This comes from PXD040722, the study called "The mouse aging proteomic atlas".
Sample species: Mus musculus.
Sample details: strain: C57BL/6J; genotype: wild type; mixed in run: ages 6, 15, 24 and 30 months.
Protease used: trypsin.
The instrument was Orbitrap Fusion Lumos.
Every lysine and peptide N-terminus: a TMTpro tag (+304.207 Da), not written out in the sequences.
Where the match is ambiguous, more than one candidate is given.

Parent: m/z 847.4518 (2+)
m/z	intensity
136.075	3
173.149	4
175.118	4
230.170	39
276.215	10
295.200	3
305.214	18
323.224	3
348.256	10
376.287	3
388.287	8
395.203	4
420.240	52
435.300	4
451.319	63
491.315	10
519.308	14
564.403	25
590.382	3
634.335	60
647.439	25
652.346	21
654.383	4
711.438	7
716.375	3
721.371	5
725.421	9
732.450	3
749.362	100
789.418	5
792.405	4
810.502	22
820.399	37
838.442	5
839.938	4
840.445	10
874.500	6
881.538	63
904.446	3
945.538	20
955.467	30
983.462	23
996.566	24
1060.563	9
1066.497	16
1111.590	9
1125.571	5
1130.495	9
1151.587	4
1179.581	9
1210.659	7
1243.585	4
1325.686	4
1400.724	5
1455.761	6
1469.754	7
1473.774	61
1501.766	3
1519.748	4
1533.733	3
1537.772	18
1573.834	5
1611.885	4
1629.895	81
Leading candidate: DVDN[+0.9840]AYM[+15.9949]IK, firm, 99%
Modified residues: deamidation on N4 and oxidation on M7; Chemical formula: C62[13C]14H122N12[15N]4O24S; Monoisotopic mass: 1692.8890 Da; Share of listed intensity explained: 65%; Protein match: Keratin, type II cytoskeletal 2 epidermal (KRT2, P35908); Location: 288-296; Organism: Homo sapiens
Fragment ions:
136.075	3	imm. Y
173.149	4	?
175.118	4	?
230.170	39	?
276.215	10	?
295.200	3	?
305.214	18	whole tag
323.224	3	?
348.256	10	?
376.287	3	?
388.287	8	?
395.203	4	?
420.240	52	b1
435.300	4	?
451.319	63	y1
491.315	10	a2
519.308	14	b2
564.403	25	y2
590.382	3	?
634.335	60	b3
647.439	25	y3-CH4SO
652.346	21	?
654.383	4	?
711.438	7	y3
716.375	3	?
721.371	5	a4
725.421	9	?
732.450	3	?
749.362	100	b4
789.418	5	?
792.405	4	a5
810.502	22	y4-CH4SO
820.399	37	b5
838.442	5	precursor-H2O 2+
839.938	4	?
840.445	10	?
874.500	6	y4
881.538	63	y5-CH4SO
904.446	3	?
945.538	20	y5
955.467	30	a6
983.462	23	b6
996.566	24	y6-CH4SO
1060.563	9	y6
1066.497	16	b7-CH4SO
1111.590	9	y7-CH4SO
1125.571	5	?
1130.495	9	b7
1151.587	4	?
1179.581	9	b8-CH4SO
1210.659	7	y8-CH4SO
1243.585	4	b8
1325.686	4	?
1400.724	5	?
1455.761	6	?
1469.754	7	?
1473.774	61	?
1501.766	3	?
1519.748	4	?
1533.733	3	?
1537.772	18	?
1573.834	5	?
1611.885	4	?
1629.895	81	?